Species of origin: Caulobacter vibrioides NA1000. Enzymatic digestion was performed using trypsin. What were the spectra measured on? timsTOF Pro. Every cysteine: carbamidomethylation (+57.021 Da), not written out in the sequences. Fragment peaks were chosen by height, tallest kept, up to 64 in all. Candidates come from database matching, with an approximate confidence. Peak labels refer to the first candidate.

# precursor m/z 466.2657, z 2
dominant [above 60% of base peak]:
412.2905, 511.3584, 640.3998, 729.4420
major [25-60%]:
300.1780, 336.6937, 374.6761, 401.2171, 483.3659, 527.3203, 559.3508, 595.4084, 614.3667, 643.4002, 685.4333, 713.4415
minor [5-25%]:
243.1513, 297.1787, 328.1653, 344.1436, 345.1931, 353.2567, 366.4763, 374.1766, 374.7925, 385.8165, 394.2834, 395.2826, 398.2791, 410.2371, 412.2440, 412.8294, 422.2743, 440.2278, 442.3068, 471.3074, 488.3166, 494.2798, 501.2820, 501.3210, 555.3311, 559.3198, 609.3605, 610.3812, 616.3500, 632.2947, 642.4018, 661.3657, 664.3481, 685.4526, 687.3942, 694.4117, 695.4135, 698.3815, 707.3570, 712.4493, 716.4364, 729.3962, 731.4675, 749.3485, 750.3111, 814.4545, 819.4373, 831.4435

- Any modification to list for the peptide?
  No modifications to list.

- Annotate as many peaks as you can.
    559.3508 y5
  729.4420 y7 +GL
  501.2820 b5
  614.3667 b6 +I
  713.4415 b7 +V
  695.4135 b7-H2O

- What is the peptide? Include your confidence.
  {"AMGLKIVEA": "98%"}

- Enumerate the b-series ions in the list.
  b5, b6 and b7.